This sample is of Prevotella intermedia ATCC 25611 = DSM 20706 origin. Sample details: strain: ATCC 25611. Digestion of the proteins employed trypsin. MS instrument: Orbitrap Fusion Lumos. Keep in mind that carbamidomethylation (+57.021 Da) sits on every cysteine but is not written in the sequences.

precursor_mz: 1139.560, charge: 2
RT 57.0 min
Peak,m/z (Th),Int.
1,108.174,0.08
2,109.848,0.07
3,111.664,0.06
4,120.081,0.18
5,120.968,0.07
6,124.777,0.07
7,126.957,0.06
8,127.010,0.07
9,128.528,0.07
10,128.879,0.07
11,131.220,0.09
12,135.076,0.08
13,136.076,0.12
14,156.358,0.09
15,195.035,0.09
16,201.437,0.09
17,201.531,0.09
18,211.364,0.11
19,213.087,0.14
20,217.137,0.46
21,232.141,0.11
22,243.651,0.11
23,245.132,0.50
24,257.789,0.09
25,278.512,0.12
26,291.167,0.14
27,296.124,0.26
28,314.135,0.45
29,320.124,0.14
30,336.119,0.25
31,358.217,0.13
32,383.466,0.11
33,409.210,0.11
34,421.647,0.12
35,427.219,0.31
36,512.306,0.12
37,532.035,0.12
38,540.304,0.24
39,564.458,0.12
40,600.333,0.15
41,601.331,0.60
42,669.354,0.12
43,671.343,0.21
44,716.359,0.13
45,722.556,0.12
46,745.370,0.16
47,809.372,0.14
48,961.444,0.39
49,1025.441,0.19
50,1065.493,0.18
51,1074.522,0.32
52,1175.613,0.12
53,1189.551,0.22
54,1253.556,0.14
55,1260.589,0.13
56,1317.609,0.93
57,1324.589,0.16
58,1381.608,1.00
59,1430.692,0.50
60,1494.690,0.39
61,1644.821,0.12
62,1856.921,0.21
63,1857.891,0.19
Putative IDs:
  MLLPDTLIGADISEGMM(ox)EIGR [0.55]
  MLLPDTLIGADISEGM(ox)MEIGR [0.45]
Measured neutral mass: 2277.105 Da
Peak identities for the first candidate: 1381.608 is y13 | 1317.609 is y13-CH4SO | 1430.692 is y14-CH4SO | 245.132 is b2 | 217.137 is a2 | 314.135 is internal PDT | 961.444 is y9-CH4SO | 1494.690 is y14 | 1074.522 is y10-CH4SO | 427.219 is internal LPDT | 296.124 is internal PDT-H2O | 540.304 is internal PDTLI | 1189.551 is y11-CH4SO | 671.343 is b6 | 1025.441 is y9 | 745.370 is y7-CH4SO | 1324.589 is y12 | 1253.556 is y11 | 809.372 is y7 | 1260.589 is y12-CH4SO | 358.217 is b3 | 1644.821 is y16-CH4SO | 232.141 is y2